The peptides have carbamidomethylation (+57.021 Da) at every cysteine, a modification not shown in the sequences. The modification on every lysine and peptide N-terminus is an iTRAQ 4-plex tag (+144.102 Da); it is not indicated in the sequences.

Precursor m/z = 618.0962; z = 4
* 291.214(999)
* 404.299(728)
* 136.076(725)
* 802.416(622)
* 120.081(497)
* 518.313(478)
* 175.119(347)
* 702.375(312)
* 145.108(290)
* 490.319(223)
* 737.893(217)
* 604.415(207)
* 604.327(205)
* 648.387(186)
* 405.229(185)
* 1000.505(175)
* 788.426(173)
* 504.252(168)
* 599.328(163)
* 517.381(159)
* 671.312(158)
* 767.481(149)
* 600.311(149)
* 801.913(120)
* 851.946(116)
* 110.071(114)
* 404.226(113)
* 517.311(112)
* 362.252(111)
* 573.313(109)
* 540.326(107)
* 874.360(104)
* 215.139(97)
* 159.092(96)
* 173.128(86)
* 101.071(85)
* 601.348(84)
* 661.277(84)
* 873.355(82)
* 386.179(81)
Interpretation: MLSQPLKDSDAEVYSIIK (secure)
Monoisotopic mass: 2468.3562 Da
Bond coverage: 10 of 17
Species: Mus musculus
Neutral mass: 2468.356 Da
Order not fixed by the main ion series: M1-Q4, P5-D8, S9-D10
Fragment annotation: [(291.214, "y1"), (404.299, "y2"), (517.381, "y3"), (604.415, "y4"), (767.481, "y5"), (604.327, "b4"), (601.348, "b8²⁺"), (702.375, "b10²⁺"), (737.893, "b11²⁺"), (802.416, "b12²⁺"), (851.946, "b13²⁺"), (101.071, "imm(Q)"), (136.076, "imm(Y)"), (145.108, "tag ion")]

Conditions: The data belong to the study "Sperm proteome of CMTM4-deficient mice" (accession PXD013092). Species of origin: Mus musculus. Cleaved with trypsin. The mass spectrometer used for acquisition was Q Exactive.